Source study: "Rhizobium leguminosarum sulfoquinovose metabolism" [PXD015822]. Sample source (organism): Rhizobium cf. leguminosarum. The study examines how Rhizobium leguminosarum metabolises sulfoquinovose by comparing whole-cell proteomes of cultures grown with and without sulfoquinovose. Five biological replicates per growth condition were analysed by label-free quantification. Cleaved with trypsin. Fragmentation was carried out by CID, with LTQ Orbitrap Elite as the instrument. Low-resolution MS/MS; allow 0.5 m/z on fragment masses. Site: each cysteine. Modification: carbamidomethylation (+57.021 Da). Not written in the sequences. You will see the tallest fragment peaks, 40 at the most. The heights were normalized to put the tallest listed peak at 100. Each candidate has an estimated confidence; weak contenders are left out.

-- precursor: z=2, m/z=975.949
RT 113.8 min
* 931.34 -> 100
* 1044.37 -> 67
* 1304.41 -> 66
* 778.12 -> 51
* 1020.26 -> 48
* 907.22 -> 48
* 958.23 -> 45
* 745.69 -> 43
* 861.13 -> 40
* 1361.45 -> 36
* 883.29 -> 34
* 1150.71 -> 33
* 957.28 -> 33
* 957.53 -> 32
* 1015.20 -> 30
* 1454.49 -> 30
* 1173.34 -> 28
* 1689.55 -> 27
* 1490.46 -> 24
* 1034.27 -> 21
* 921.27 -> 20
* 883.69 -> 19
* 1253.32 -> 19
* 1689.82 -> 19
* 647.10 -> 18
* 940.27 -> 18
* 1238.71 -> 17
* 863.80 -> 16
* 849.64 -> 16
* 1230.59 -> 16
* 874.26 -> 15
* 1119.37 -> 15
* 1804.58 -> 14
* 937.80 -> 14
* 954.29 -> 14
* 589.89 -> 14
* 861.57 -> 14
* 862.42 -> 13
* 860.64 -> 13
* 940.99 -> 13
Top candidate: (pyro)-QYSVWGQVIEGMDNVDK - 0.99
Formula: C86H127N21O29S | Theoretical neutral mass: 1949.8829 Da | Matched intensity: 51% | Cleavages seen: 9 of 16 | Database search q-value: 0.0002 | Order taken from the database: Q1-V4, G6-Q7, G11-M12, D13-V15
Ion assignments:
931.34,b(8)
1044.37,b(9)
1304.41,y(12)
778.12,y(7)
1020.26,y(9)
907.22,y(8)
745.69,y(13)++
1361.45,b(12)
1173.34,b(10)
1689.55,b(15)
1490.46,y(13)
647.10,b(5)
1119.37,y(10)
1804.58,b(16)